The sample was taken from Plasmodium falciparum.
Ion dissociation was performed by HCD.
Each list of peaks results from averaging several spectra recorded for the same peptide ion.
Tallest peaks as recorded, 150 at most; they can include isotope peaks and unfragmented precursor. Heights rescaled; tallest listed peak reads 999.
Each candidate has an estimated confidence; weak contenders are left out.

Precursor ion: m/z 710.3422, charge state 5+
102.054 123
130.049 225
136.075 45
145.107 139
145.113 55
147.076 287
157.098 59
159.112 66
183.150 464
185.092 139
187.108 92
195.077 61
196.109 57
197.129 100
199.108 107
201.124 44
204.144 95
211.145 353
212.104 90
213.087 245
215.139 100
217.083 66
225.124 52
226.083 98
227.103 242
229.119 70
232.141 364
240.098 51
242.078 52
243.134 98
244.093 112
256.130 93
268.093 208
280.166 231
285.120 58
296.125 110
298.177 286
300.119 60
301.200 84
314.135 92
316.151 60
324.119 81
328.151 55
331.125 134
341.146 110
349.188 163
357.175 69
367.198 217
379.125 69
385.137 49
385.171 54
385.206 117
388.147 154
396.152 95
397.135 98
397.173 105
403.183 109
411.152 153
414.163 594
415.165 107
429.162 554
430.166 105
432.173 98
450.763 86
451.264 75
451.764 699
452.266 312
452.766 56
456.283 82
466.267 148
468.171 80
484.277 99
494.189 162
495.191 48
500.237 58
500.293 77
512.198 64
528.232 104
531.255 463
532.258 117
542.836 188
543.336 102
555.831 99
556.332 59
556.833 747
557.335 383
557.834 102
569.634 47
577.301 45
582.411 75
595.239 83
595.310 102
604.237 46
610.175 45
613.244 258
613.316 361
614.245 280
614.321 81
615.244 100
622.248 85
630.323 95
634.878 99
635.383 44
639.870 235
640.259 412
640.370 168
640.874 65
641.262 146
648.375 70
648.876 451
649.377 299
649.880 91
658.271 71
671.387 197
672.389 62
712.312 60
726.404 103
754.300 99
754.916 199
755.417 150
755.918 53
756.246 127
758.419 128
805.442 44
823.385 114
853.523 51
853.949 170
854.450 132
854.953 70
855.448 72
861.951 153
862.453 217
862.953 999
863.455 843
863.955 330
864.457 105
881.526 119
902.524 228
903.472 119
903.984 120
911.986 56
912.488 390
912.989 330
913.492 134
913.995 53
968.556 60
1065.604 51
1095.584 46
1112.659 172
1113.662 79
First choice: [iTRAQ4plex]-SPSDVK[iTRAQ4plex]PLPSPDTDVPLSSVEIENPETS[Phospho]DQ
Probability correct: 80%
Also possible: [iTRAQ4plex]-SPSDVK[iTRAQ4plex]PLPSPDTDVPLSSVEIENPET[Phospho]SDQ, 10%; something else, 10%
The peaks do not settle the modification site.
Peak annotations, assuming the first:
  102.05 imm. E
  130.05 y1-NH3
  145.11 tag ion
  147.08 y1
  232.14 b1
  244.09 y2-H2O
  280.17 internal-LPS-H2O
  296.13 internal-PDT-H2O
  298.18 internal-LPS
  300.12 internal-PSD
  301.20 a2
  314.14 internal-PDT
  316.15 internal-TDV
  328.15 internal-PET
  331.13 y3-H3PO4
  341.15 internal-ENP
  357.18 internal-IEN
  385.21 internal-PLSS
  397.17 internal-PSPD
  403.18 internal-SSVE
  429.16 internal-PDTD
  430.17 internal-PDTD M+1
  432.17 y4-H3PO4
  451.76 b6 2+
  452.27 b6 2+ M+1
  452.77 b6 2+ M+2
  484.28 internal-PLSSV
  500.29 b7 2+
  528.23 internal-PDTDV
  531.26 b4
  532.26 b4 M+1
  556.83 b8 2+
  557.34 b8 2+ M+1
  557.83 b8 2+ M+2
  582.41 internal-VK[iTRAQ4plex]PL
  610.18 internal-PETS[Phospho]D
  613.24 internal-PSPDTD
  613.32 internal-PLSSVE
  614.32 internal-PLSSVE M+1
  630.32 b5
  639.87 b10-H2O 2+
  640.37 b10-H2O 2+ M+1
  640.87 b10-H2O 2+ M+2
  648.88 b10 2+
  649.38 b10 2+ M+1
  649.88 b10 2+ M+2
  658.27 y6-H3PO4
  671.39 internal-PSDVK[iTRAQ4plex]
  672.39 internal-PSDVK[iTRAQ4plex] M+1
  754.92 b12 2+
  755.42 b12 2+ M+1
  755.92 b12 2+ M+2
  756.25 y6
  805.44 b13 2+
  853.95 b14-H2O 2+
  854.45 b14-H2O 2+ M+1
  854.95 b14-H2O 2+ M+2
  855.45 b14-H2O 2+ M+3
  862.95 b14 2+
  863.46 b14 2+ M+1
  863.96 b14 2+ M+2
  864.46 b14 2+ M+3
  902.52 b6
  912.49 b15 2+
  912.99 b15 2+ M+1
  913.49 b15 2+ M+2
  914.00 b15 2+ M+3
  1095.58 b19-H2O 2+
  1112.66 b8
  1113.66 b8 M+1